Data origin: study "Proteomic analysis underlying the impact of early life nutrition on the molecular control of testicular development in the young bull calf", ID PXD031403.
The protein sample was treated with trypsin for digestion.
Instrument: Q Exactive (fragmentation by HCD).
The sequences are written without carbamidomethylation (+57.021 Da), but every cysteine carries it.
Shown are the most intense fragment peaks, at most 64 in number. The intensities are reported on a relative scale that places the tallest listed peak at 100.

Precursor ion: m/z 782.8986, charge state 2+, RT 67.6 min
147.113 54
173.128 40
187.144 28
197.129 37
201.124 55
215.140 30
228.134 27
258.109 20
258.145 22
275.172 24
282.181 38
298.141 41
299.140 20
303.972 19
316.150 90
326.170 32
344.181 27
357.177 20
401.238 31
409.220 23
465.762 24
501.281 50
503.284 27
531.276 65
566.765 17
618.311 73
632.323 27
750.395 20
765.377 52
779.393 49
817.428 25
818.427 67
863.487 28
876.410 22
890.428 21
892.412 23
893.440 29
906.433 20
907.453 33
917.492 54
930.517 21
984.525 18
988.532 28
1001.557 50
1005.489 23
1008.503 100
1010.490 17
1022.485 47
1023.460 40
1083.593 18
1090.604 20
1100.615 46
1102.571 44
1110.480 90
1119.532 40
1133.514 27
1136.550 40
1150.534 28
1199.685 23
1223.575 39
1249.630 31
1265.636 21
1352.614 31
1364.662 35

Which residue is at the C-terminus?
The residue is lysine (K).

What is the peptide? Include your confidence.
1. VTDLQTQFEDLQK (secure)

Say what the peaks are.
147.113 = y1, 173.128 = a2, 201.124 = b2, 258.145 = y2-NH3, 275.172 = y2, 298.141 = b3-H2O, 316.150 = b3, 357.177 = internal DLQ, 503.284 = y4, 632.323 = y5, 779.393 = y6, 890.428 = y7-NH3, 907.453 = y7, 1008.503 = y8, 1119.532 = y9-NH3, 1136.550 = y9, 1249.630 = y10, 1364.662 = y11
Likely also present: LTELSMQDEELMK, charge 2, m/z 783.87; its peaks: 215.140 = b2, 344.181 = b3, 892.412 = y7, 1110.480 = y9, 1352.614 = y11